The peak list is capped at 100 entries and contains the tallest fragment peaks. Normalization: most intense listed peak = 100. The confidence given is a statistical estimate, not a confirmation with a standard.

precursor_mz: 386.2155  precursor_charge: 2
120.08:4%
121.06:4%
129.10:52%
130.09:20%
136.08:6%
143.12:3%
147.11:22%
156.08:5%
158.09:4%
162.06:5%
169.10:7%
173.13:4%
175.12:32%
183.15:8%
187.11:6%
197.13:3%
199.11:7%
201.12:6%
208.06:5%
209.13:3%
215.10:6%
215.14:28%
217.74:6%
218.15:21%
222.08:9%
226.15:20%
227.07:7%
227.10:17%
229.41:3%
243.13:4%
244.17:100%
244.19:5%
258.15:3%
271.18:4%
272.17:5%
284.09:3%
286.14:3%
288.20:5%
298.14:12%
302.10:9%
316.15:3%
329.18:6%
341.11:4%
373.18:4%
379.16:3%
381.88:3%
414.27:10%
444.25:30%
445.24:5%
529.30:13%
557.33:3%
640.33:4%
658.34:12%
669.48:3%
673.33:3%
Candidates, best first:
  LEDGLPK (prob. 99%)
Formula: C34H58N8O12
Calculated mass: 770.4174 Da
Share of listed intensity explained: 52%
Precursor neutral mass: 770.416 Da
Stretches of unproven order: G4-L5
Assignments:
129.10  y1-H2O
130.09  y1-NH3
147.11  y1
215.14  a2
226.15  y2-H2O
243.13  b2
244.17  y2
284.09  internal EDG-H2O
286.14  internal DGL
302.10  internal EDG
414.27  y4
529.30  y5
640.33  y6-H2O
658.34  y6

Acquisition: The proteins underwent trypsin digestion. Which instrument? Q Exactive HF.